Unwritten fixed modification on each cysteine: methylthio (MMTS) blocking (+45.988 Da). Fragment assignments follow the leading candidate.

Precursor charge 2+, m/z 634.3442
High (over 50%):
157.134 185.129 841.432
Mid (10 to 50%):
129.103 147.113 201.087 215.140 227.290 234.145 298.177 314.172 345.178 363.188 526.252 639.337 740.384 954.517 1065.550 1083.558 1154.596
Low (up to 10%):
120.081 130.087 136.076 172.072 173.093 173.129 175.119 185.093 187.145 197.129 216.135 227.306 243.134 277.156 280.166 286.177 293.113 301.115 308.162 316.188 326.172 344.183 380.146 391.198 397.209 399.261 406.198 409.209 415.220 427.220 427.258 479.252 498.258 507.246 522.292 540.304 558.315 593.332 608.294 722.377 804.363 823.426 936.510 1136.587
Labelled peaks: 129.103 y(1)-H2O | 130.087 y(1)-NH3 | 136.076 Y immonium | 147.113 y(1) | 157.134 a(2) | 173.093 AE-CO internal | 185.129 b(2) | 187.145 LT-CO internal | 197.129 LT-H2O internal | 201.087 AE internal | 215.140 LT internal | 216.135 y(2)-H2O | 234.145 y(2) | 243.134 EL internal | 277.156 LY internal | 286.177 a(3) | 293.113 YE internal | 298.177 LTT-H2O internal | 314.172 b(3) | 316.188 LTT internal | 326.172 ELT-H2O internal | 344.183 ELT internal | 345.178 y(3)-H2O | 363.188 y(3) | 380.146 YES internal | 399.261 a(4) | 406.198 LYE internal | 415.220 AELT internal | 427.258 b(4) | 479.252 TTLY internal | 507.246 TLYE internal | 526.252 y(4) | 639.337 y(5) | 722.377 y(6)-H2O | 740.384 y(6) | 823.426 y(7)-H2O | 841.432 y(7) | 936.510 y(8)-H2O | 954.517 y(8) | 1065.550 y(9)-H2O | 1083.558 y(9) | 1136.587 y(10)-H2O | 1154.596 y(10)
Match: LAELTTLYESK
Reliability: almost certain, 99%
Formula: C57H94N12O20
Calculated monoisotopic mass: 1266.6707 Da
Error: +2.5 ppm
Explained intensity: 90%
Stretches of unproven order: none

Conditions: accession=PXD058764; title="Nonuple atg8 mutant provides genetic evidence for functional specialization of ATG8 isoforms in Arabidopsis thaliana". Sample from Arabidopsis thaliana. Recorded for this sample: strain: Col-0; material: seedlings, 7-day-old; extract: streptavidin pull-down of biotinylated proteins, on-bead trypsin digest. The sample was digested using trypsin. Recorded with HCD fragmentation (instrument: Orbitrap Exploris 480).